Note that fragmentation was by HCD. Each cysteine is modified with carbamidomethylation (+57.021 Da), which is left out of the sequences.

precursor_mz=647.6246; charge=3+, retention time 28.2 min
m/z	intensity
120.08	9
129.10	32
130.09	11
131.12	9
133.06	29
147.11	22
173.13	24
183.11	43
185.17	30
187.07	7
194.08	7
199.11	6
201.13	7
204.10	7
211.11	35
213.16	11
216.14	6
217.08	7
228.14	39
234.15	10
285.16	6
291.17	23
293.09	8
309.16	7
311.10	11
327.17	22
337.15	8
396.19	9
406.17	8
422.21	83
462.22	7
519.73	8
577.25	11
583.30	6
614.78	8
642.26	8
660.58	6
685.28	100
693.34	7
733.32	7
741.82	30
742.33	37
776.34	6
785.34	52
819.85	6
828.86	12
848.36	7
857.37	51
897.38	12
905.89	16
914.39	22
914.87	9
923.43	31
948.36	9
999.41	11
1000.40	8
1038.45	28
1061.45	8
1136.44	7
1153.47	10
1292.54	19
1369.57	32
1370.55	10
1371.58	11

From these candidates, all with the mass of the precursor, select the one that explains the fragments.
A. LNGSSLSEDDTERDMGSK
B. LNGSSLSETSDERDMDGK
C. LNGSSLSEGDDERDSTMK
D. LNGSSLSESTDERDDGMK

A

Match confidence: high
Matched peaks: 129.10 is y1-H2O; 130.09 is y1-NH3; 147.11 is y1; 173.13 is internal SL-CO; 183.11 is internal SL-H2O; 201.13 is internal SL; 211.11 is b2-NH3; 216.14 is y2-H2O; 217.08 is internal SE; 228.14 is b2; 234.15 is y2; 285.16 is b3; 291.17 is y3; 422.21 is y4; 462.22 is y8++; 519.73 is y9++; 577.25 is y10++; 685.28 is y12++; 693.34 is y6; 733.32 is y13-NH3++; 741.82 is y13++; 742.33 is y13++ iso1; 776.34 is y14-H2O++; 785.34 is y14++; 819.85 is y15-H2O++; 828.86 is y15++; 848.36 is y16-H2O++; 857.37 is y16++; 905.89 is y17-NH3++; 914.39 is y17++; 923.43 is y8; 1038.45 is y9; 1369.57 is y12